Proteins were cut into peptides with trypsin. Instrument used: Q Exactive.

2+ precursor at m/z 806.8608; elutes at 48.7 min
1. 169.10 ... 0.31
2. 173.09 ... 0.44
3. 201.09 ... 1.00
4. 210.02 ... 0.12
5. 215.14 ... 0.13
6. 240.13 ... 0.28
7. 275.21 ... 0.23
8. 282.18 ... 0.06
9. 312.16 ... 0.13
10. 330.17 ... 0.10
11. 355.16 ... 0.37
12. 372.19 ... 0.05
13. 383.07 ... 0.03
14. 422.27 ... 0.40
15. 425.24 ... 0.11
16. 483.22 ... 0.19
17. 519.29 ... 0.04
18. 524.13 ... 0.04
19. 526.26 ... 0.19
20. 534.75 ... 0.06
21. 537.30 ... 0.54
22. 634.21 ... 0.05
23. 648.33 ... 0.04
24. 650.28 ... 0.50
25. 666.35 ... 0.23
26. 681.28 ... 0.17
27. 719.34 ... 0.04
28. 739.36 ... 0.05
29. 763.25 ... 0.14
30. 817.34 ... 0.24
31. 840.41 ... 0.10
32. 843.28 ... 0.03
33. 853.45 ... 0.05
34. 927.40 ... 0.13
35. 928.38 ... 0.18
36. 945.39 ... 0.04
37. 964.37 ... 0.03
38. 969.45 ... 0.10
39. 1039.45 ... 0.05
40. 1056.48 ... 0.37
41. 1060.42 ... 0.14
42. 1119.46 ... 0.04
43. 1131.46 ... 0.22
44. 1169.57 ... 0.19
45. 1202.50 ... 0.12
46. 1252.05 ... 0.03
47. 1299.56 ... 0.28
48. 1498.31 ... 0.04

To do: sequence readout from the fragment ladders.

With m/z 806.8608 and charge 2+, the precursor has a neutral mass of 1611.707 Da.

y ladder, starting at 19.018 for water plus a proton, read from the C-terminus:
y2 275.21: +256.19 = tentatively K + K
y3 422.27: +147.06 = F
y4 537.30: +115.03 = D
y5 666.35: +129.05 = E
y6 817.34: +150.99 = C(+47.98)
y7 945.39: +128.05 = Q
y8 1060.42: +115.03 = D
y9 1131.46: +71.04 = A
y10 1202.50: +71.04 = A
y11 1299.56: +97.06 = P
Whole peptide (MH+) minus the last y ion: 313.15 = residues not identified by this step

Putting the steps together: <313.15>PAADQC(triox)EDF<256.19>. This is not a full sequence.

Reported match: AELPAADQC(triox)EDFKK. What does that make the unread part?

The gap of 313.15 is AEL, calculated 313.164.
The gap of 256.19 is KK, calculated 256.190.
The peptide's calculated mass is 1611.709 Da.

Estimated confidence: strong
Fragment ions:
int(PA) 169.10
a2 173.09
b2 201.09
int(PAA) 240.13
y2 275.21
int(LPA) 282.18
int(PAAD) 355.16
y3 422.27
int(PAADQ) 483.22
y4-H2O 519.29
int(DQC(triox)E) 524.13
y4 537.30
int(PAADQC(triox)) 634.21
y5-H2O 648.33
y11^2 650.28
y5 666.35
y6 817.34
y7-H2O 927.40
y7 945.39
y8 1060.42
y9 1131.46
y10 1202.50
y11 1299.56